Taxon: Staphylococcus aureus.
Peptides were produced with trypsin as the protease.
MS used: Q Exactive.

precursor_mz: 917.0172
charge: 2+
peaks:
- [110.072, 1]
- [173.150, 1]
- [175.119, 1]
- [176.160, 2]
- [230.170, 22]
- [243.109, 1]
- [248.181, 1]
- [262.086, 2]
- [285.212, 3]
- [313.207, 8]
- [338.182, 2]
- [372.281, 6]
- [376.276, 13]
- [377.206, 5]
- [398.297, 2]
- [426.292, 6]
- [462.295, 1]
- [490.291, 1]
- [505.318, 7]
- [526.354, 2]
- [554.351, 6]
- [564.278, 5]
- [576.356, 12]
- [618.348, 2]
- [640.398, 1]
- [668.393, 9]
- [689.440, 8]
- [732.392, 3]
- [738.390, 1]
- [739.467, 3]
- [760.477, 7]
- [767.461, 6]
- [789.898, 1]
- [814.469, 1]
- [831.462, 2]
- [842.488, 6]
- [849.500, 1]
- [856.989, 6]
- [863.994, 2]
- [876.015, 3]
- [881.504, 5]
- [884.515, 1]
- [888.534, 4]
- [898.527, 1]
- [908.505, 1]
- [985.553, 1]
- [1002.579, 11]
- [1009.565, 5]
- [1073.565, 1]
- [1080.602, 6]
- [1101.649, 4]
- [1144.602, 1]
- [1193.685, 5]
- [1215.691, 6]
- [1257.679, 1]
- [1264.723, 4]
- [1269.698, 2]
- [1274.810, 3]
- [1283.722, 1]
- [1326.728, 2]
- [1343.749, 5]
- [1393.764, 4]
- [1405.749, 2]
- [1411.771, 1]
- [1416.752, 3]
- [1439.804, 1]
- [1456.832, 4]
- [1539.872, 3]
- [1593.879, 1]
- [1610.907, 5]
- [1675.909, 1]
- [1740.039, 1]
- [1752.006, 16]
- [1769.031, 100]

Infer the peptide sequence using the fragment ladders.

The neutral mass of the precursor (m/z 917.0172, 2+) is 1832.020 Da.

y series, C-terminal residue first, counted from water plus a proton (19.018):
y1 376.276: +357.258 = K(+229.16)
y2 505.318: +129.042 = E
y3 576.356: +71.038 = A
y4 689.440: +113.084 = L/I
y5 760.477: +71.037 = A
y6 888.534: +128.057 = Q
y7 1002.579: +114.045 = N
y8 1101.649: +99.070 = V
y9 1215.691: +114.042 = N
y10 1343.749: +128.058 = Q
y11 1456.832: +113.083 = L/I
From the final y ion to the whole peptide (MH+): 376.20 = M(+15.99) with the terminal +229.16

Starting from a proton (1.007), the b series reads from the N-terminus:
b1 377.206: +376.199 = M(+15.99) with the terminal +229.16
b2 490.291: +113.085 = L/I
b3 618.348: +128.057 = Q
b4 732.392: +114.044 = N
b5 831.462: +99.070 = V
b7 1073.565: +242.103 = a gap that could be N + Q
b8 1144.602: +71.037 = A
b9 1257.679: +113.077 = L/I
Beyond the last b ion, up to the whole peptide (MH+, less water): 557.34 = a gap of unknown composition

(+229.16)-M(+15.99)IQNVNQALAEK(+229.16) matches; calculated mass 1832.023 Da. Note that the steps do not separate L from I.

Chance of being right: 99%
Matched peaks: 230.17 (tag ion); 376.28 (y1); 377.21 (b1); 426.29 (b2-CH4SO); 462.30 (a2); 490.29 (b2); 505.32 (y2); 554.35 (b3-CH4SO); 576.36 (y3); 618.35 (b3); 668.39 (b4-CH4SO); 689.44 (y4); 732.39 (b4); 760.48 (y5); 767.46 (b5-CH4SO); 831.46 (b5); 881.50 (b6-CH4SO); 888.53 (y6); 908.51 (precursor-NH3(2+)); 985.55 (y7-NH3); 1002.58 (y7); 1009.57 (b7-CH4SO); 1073.57 (b7); 1080.60 (b8-CH4SO); 1101.65 (y8); 1144.60 (b8); 1193.69 (b9-CH4SO); 1215.69 (y9); 1257.68 (b9); 1264.72 (b10-CH4SO); 1326.73 (y10-NH3); 1343.75 (y10); 1393.76 (b11-CH4SO); 1439.80 (y11-NH3); 1456.83 (y11)